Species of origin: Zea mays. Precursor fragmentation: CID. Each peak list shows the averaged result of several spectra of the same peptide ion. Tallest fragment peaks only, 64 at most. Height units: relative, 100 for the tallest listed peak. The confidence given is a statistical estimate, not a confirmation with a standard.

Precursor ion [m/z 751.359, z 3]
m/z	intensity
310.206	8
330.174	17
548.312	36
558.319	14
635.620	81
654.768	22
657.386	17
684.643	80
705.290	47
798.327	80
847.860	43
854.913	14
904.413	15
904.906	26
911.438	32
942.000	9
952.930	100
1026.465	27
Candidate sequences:
1. VTFPLVWTN[Deamidated]TC[Carbamidomethyl]C[Carbamidomethyl]SHPLYR: highly likely
Theoretical neutral mass: 2251.0554 Da; Matched intensity: 92%; Bonds covered: 8 of 17; Order taken from the database: V1-T2, N9-H14, P15-R18
Peak annotations: 548.312 [y4+] | 654.768 [y10++] | 705.290 [y11++] | 798.327 [y12++] | 847.860 [y13++] | 904.413 [y14++] | 952.930 [y15++] | 635.620 [y15+++] | 1026.465 [y16++] | 684.643 [y16+++] | 558.319 [b5+] | 657.386 [b6+] | 330.174 [b3-H2O+] | 310.206 [internal PLV] | 904.906 [y14++ iso1]